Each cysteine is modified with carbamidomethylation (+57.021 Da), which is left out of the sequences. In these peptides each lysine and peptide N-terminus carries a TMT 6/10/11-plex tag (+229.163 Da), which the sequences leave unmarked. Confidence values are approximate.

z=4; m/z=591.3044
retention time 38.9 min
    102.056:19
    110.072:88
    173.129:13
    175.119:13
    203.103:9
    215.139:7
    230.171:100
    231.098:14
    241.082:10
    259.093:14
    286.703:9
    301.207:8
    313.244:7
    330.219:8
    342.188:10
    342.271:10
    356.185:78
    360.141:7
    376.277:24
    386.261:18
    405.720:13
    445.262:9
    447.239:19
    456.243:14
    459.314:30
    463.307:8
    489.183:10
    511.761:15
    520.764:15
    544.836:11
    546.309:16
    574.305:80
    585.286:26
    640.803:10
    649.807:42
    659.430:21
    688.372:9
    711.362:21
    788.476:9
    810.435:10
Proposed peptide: ASGEHVTEEEIESLMKD - 99%
Modifications: only the fixed ones
Chemical formula: C94[13C]8H166N22[15N]2O37S
Calculated monoisotopic mass: 2361.1776 Da
Precursor mass error: +4.6 ppm
Share of listed intensity explained: 76%
Bonds covered: 9 of 16
Protein match: Troponin C, skeletal muscle (Tnnc2, P20801)
Protein positions: 122-138
Protein's organism: Mus musculus
Precursor neutral mass: 2361.188 Da
Peptide ends: one end was not made by the enzyme
Order not fixed by the main ion series: S2-G3, I11-D17
Assignments:
102.06: imm. E
110.07: imm. H
203.10: int(TE-CO)
230.17: intact tag
231.10: int(TE)
241.08: int(EE-H2O)
259.09: int(EE)
301.21: b1
356.19: b5^2
360.14: int(TEE)
405.72: b6^2
445.26: b3
447.24: b7-H2O^2
456.24: b7^2
489.18: int(TEEE)
511.76: b8-H2O^2
520.76: b8^2
546.31: a4
574.31: b4
585.29: b9^2
640.80: b10-H2O^2
649.81: b10^2
711.36: b5
810.44: b6

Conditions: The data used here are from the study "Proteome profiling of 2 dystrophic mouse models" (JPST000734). The sample originates from Mus musculus. Recorded for this sample: strain: C57BL/6 background; material: tibialis anterior muscle; health: mixed: healthy and Duchenne muscular dystrophy models; multiplexed genotypes: wild type, mdx, mdx52 (3 mice each); fraction: IEF fraction 36. Proteins were proteolysed with trypsin. The instrument was Q Exactive, and the fragmentation method was HCD.